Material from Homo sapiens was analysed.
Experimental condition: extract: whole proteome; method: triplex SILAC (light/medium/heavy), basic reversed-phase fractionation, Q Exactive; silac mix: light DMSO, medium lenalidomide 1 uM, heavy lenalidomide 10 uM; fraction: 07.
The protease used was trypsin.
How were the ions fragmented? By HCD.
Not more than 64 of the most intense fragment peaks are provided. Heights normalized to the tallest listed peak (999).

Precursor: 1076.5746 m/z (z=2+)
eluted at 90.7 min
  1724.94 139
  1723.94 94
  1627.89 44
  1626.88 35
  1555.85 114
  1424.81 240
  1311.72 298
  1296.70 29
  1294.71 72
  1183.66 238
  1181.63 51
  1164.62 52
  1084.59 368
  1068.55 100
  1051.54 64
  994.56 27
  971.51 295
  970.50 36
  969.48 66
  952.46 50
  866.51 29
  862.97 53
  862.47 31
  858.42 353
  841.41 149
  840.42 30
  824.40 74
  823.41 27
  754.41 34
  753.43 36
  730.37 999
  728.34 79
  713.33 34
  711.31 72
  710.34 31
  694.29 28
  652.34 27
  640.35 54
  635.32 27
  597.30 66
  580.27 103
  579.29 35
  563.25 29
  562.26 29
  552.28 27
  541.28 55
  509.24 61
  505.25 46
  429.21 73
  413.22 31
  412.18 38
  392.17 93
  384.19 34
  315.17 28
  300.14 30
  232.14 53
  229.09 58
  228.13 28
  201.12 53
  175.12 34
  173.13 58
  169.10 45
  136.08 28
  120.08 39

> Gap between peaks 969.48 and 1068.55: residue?
The observed gap, 99.07, agrees with the residue mass of valine (V), 99.07.

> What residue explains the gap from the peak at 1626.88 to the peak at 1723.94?
The gap equals 97.06 and corresponds to proline (P), which has a residue mass of 97.05.

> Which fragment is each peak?
175.12 is y1; 232.14 is y2; 392.17 is y3; 505.25 is y4; 730.37 is y6; 858.42 is y7; 971.51 is y8; 1084.59 is y9; 1183.66 is y10; 1311.72 is y11; 1424.81 is y12; 1555.85 is y13; 1626.88 is y14; 1723.94 is y15; 862.47 is y15++; 201.12 is b2; 315.17 is b3; 429.21 is b4; 597.30 is b6; 728.34 is b7; 969.48 is b9; 1068.55 is b10; 1181.63 is b11; 1294.71 is b12; 713.33 is y6-NH3; 412.18 is b4-NH3; 509.24 is b5-NH3; 579.29 is b6-H2O; 580.27 is b6-NH3; 710.34 is b7-H2O; 711.31 is b7-NH3; 823.41 is b8-H2O; 824.40 is b8-NH3; 952.46 is b9-NH3; 1164.62 is b11-NH3; 173.13 is a2; 169.10 is int. PA; 228.13 is int. LN; 229.09 is int. NN; 300.14 is int. PAM; 413.22 is int. PAML; 541.28 is int. PAMLQ; 640.35 is int. PAMLQV; 862.97 is y15++ M+1; 1627.89 is y14 M+1; 1724.94 is y15 M+1

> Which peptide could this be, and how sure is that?
SLNNPAMLQVLLQPQLC(cam)GR
Match confidence: 99%
Other contenders: nothing close

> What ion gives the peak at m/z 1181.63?
At m/z 1181.63: b11, corresponding to the first 11 residues (SLNNPAMLQVL), charge 1+.

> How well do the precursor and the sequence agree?
The mass error is +2.5 ppm, as the calculated m/z is 1076.5719.